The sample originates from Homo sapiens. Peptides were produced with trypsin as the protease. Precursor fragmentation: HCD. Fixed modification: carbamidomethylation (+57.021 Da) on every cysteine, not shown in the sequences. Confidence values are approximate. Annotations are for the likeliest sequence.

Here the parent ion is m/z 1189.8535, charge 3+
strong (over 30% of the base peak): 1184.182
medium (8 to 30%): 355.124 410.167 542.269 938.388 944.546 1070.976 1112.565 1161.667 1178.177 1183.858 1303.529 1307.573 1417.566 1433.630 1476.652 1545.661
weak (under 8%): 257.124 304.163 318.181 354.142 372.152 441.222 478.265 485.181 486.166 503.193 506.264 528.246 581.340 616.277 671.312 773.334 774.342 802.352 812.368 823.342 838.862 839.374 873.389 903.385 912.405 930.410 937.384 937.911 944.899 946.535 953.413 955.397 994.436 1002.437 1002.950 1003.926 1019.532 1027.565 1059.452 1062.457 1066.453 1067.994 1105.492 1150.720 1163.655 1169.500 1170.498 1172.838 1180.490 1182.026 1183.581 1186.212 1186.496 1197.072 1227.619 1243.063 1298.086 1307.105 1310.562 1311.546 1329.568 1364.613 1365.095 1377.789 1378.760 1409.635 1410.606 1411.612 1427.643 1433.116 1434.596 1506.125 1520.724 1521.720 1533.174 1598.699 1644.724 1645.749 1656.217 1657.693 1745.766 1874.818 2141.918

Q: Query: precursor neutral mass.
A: The value is 3566.539 Da, the product of (m/z − 1.00728) and 3.

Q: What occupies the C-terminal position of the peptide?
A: Arginine, written R.

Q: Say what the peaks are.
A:
304.163 y2
441.222 y3
542.269 y4
671.312 y5
802.352 y6
930.410 y7
1059.452 y8
1303.529 y10
1417.566 y11
1545.661 y12
773.334 y12++
1644.724 y13
1745.766 y14
873.389 y14++
1874.818 y15
937.911 y15++
1002.437 y16++
1070.976 y17++
1364.613 y22++
1433.116 y23++
1476.652 y24++
1533.174 y25++
1598.699 y26++
1656.217 y27++
257.124 b2
372.152 b3
503.193 b4
616.277 b5
955.397 b8
1427.643 b12
912.405 y7-H2O
1170.498 y9-H2O
1062.457 y17-NH3++
1298.086 y21-H2O++
354.142 b3-H2O
355.124 b3-NH3
485.181 b4-H2O
486.166 b4-NH3
823.342 b7-NH3
937.384 b8-H2O
1180.490 b10-NH3
1310.562 b11-H2O
1311.546 b11-NH3
1409.635 b12-H2O
1410.606 b12-NH3
774.342 b13-NH3++
838.862 b14-NH3++
903.385 b15-NH3++
953.413 b16-H2O++
1002.950 b17-H2O++
1182.026 b20-NH3++
1183.858 prec-H2O+++
1184.182 prec-NH3+++
1411.612 b12-NH3 M+1

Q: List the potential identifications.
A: QQDMISHDELMVHEETVKNDEEQMETHER
Certainty: 99%
Not ruled out: none

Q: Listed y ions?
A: y2, y3, y4, y5, y6, y7, y8, y10, y11, y12, y13, y14, y15, y16, y17, y22, y23, y24, y25, y26 and y27.

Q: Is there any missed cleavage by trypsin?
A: Cleavage was missed after K18, for a total of 1.

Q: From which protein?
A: Zinc finger protein 148 (ZNF148, Q9UQR1), residues 71 to 99.